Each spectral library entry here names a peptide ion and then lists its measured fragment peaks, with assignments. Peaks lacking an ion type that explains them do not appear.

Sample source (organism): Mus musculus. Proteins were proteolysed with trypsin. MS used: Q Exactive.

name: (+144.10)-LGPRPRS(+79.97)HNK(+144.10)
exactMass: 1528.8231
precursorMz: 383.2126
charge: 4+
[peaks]
	110.072 -- 100 "immonium H"
	112.087 -- 25 "immonium R-17"
	145.108 -- 40 "cleaved tag"
	274.512 -- 28 "b6(3+)"
	284.688 -- 28 "b4(2+)"
	291.214 -- 50 "y1"
	315.214 -- 26 "b2"
	358.718 -- 98 "precursor-98(4+)"
	358.968 -- 71 "precursor-98(4+)+i"
	388.230 -- 29 "y2-17"
	402.753 -- 19 "b6-17(2+)"
	405.258 -- 73 "y2"
	411.266 -- 13 "b6(2+)"
	432.750 -- 18 "y6-98(2+)"
	551.342 -- 15 "b4-17"
//
How sure: almost certain

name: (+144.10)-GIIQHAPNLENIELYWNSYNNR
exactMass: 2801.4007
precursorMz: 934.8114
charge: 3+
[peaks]
	102.055 -- 6 "immonium E"
	110.072 -- 66 "immonium H"
	112.087 -- 9 "immonium R-17"
	136.076 -- 22 "immonium Y"
	145.108 -- 13 "cleaved tag"
	159.092 -- 18 "immonium W"
	169.097 -- 10 "int(AP)"
	175.119 -- 29 "y1"
	184.108 -- 10 "int(PN-28)"
	200.139 -- 13 "int(NL-28)"
	212.103 -- 57 "int(PN)"
	228.134 -- 11 "int(NL)"
	243.134 -- 11 "int(LE)"
	244.092 -- 5 "int(EN)"
	287.221 -- 12 "a2"
	315.215 -- 28 "b2"
	325.187 -- 26 "int(PNL)"
	347.212 -- 37 "b5(2+)"
	350.150 -- 4 "int(YW)"
	357.176 -- 4 "int(NLE)"
	382.730 -- 40 "b6(2+)"
	386.178 -- 10 "y3-17"
	400.306 -- 13 "a3"
	403.204 -- 5 "y3"
	428.298 -- 43 "b3"
	454.230 -- 16 "int(PNLE)"
	488.279 -- 44 "b8(2+)"
	528.360 -- 4 "a4"
	544.820 -- 19 "b9(2+)"
	556.358 -- 100 "b4"
	566.267 -- 5 "y4"
	568.272 -- 17 "int(PNLEN)"
	609.342 -- 42 "b10(2+)"
	653.300 -- 16 "y5"
	657.848 -- 12 "b11-17(2+)"
	665.423 -- 24 "a5"
	666.364 -- 60 "b11(2+)"
	681.355 -- 6 "int(PNLENI)"
	693.417 -- 65 "b5"
	722.902 -- 14 "b12(2+)"
	736.454 -- 4 "a6"
	750.314 -- 5 "y6-17"
	764.453 -- 59 "b6"
	767.340 -- 30 "y6"
	953.420 -- 43 "y7"
	1116.484 -- 30 "y8"
	1229.568 -- 22 "y9"
	1358.604 -- 18 "y10"
//
How sure: almost certain

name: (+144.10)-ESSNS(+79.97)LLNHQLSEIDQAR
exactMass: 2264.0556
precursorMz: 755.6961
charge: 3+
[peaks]
	101.071 -- 7 "immonium Q"
	110.072 -- 100 "immonium H"
	145.109 -- 10 "cleaved tag"
	158.092 -- 7 "y1-17"
	175.119 -- 21 "y1"
	224.114 -- 4 "int(NH-28)"
	244.093 -- 5 "int(DQ)"
	246.157 -- 11 "y2"
	252.109 -- 7 "int(NH)"
	266.125 -- 6 "int(HQ)"
	274.152 -- 6 "b1"
	374.215 -- 32 "y3"
	448.218 -- 5 "b3"
	489.242 -- 5 "y4"
	544.248 -- 4 "b4-18"
	554.779 -- 11 "b9-98(2+)"
	562.261 -- 11 "b4"
	602.325 -- 8 "y5"
	618.807 -- 5 "b10-98(2+)"
	631.280 -- 16 "b5-98"
	731.366 -- 7 "y6"
	744.365 -- 18 "b6-98"
	818.400 -- 25 "y7"
	857.449 -- 6 "b7-98"
	931.483 -- 26 "y8"
	971.491 -- 13 "b8-98"
	1041.528 -- 4 "y9-18"
	1042.517 -- 9 "y9-17"
	1059.542 -- 13 "y9"
	1196.598 -- 4 "y10"
//
How sure: almost certain

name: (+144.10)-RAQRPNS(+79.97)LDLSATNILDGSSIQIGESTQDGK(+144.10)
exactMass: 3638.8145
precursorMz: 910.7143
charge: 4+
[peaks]
	101.071 -- 25 "immonium Q"
	102.055 -- 13 "immonium E"
	145.109 -- 21 "cleaved tag"
	173.129 -- 11 "int(LS-28)"
	187.072 -- 13 "int(GE)"
	201.124 -- 11 "int(LS)"
	214.155 -- 8 "int(IQ-28)"
	242.150 -- 8 "int(IQ)"
	291.215 -- 29 "y1"
	348.237 -- 100 "y2"
	463.264 -- 37 "y3"
	574.296 -- 17 "b8(2+)"
	582.823 -- 17 "b9-98(2+)"
	591.324 -- 13 "y4"
	631.811 -- 9 "b9(2+)"
	656.407 -- 9 "b4"
	692.370 -- 21 "y5"
	722.863 -- 8 "b11-18(2+)"
	767.389 -- 8 "b12(2+)"
	768.930 -- 14 "b13-98(2+)"
	779.400 -- 27 "y6"
	808.908 -- 13 "b13-18(2+)"
	825.942 -- 46 "b14-98(2+)"
	865.927 -- 8 "b14-18(2+)"
	866.423 -- 12 "b14-17(2+)"
	874.933 -- 50 "b14(2+)"
	882.486 -- 18 "b15-98(2+)"
	882.987 -- 22 "b15-98(2+)+i"
	908.439 -- 8 "y7"
	931.472 -- 18 "b15(2+)"
	965.465 -- 68 "y8"
	996.539 -- 26 "b17-98(2+)"
	1078.544 -- 18 "y9"
	1152.561 -- 8 "b20-17(2+)"
	1189.586 -- 8 "y10-17"
//
How sure: almost certain